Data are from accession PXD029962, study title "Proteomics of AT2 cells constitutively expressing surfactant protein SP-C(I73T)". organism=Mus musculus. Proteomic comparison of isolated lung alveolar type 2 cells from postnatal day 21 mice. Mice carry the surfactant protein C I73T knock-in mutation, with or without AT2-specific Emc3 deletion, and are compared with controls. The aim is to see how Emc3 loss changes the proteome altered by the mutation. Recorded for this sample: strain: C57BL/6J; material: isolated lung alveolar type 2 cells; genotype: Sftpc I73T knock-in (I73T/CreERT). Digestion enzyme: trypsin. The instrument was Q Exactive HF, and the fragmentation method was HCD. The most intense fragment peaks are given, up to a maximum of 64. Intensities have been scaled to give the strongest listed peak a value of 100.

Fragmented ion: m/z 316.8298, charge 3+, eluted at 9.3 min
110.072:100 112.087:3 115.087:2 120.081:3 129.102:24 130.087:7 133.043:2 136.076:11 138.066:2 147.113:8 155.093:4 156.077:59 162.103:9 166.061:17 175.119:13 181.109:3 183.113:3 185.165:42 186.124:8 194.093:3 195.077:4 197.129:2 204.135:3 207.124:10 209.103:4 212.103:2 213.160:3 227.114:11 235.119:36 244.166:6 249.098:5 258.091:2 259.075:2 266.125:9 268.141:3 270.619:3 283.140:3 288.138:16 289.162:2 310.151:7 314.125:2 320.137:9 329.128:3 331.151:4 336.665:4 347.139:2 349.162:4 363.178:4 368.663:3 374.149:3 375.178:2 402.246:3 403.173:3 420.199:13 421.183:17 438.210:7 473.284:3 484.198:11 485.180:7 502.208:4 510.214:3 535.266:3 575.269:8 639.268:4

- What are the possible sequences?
    LVPHQM(+15.99)AH, confident, 99%

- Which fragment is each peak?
  y1: 156.077
y2: 227.114
y3: 374.149
y4: 502.208
y5: 639.268
y5^2: 320.137
y6^2: 368.663
b2: 213.160
y1-18: 138.066
y2-18: 209.103
y3-64: 310.151
y4-64: 438.210
y4-18: 484.198
y4-17: 485.180
y5-64: 575.269
y5-64^2: 288.138
y6-64^2: 336.665
a2: 185.165
int. VP: 197.129
int. PH-28: 207.124
int. PH: 235.119
int. HQ: 266.125
int. QM(+15.99)A: 347.139
int. PHQ: 363.178
int. PHQM(+15.99): 510.214
immonium H: 110.072

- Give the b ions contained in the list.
  b2.

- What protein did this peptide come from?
  Cytochrome c oxidase subunit 5B, mitochondrial (Cox5b, P19536), residues 121 to 128 (shared; other genes: 1).

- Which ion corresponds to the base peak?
  For m/z 110.072, the assignment is immonium H: the immonium ion of histidine.